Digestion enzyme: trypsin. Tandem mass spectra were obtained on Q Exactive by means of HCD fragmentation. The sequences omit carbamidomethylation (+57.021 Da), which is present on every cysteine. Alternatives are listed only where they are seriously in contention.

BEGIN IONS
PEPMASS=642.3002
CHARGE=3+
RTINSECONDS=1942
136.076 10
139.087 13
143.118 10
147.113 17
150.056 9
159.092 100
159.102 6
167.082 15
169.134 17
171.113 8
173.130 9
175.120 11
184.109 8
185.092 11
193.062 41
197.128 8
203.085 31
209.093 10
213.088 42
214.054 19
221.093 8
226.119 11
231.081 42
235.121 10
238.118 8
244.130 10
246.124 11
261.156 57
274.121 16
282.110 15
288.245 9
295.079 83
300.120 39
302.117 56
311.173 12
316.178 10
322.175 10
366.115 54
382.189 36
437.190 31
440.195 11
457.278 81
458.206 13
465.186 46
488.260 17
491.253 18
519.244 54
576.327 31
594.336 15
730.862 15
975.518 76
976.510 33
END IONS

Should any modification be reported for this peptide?
Yes, as follows: oxidation on M1 and oxidation on M2.

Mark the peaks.
y1 +K 147.113
y2 +N 261.156
y4 +PV 457.278
y5 +H 594.336
y8 +PFH 975.518
y8²⁺ 488.260
y12²⁺ 730.862
b2 +M[Oxidation]M[Oxidation] 295.079
b3 +A 366.115
b4 +V 465.186
y2-NH3 244.130
b2-CH4SO 231.081
b3-CH4SO 302.117
a4 437.190
int. AV-CO 143.118
int. VP-CO 169.134
int. AV 171.113
int. PD-CO 185.092
int. VP 197.128
int. PD 213.088
int. HP 235.121
int. SW-CO 246.124
int. SW 274.121
int. PDS-H2O 282.110
int. PDS 300.120
int. PVN 311.173
int. PFH 382.189
int. PFHH 519.244
imm(W) 159.092

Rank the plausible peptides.
M[Oxidation]M[Oxidation]AVPDSWPFHHPVNK (confidence 99%)

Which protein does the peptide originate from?
Transcription initiation factor TFIID subunit 1-like (TAF1L, Q8IZX4), residues 1538 to 1553; it is shared, with other genes numbering 1.

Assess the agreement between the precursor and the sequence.
A theoretical m/z of 642.2993 puts the error at +1.4 ppm.

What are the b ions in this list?
b2, b3 and b4.

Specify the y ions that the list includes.
y1, y2, y4, y5, y8 and y12.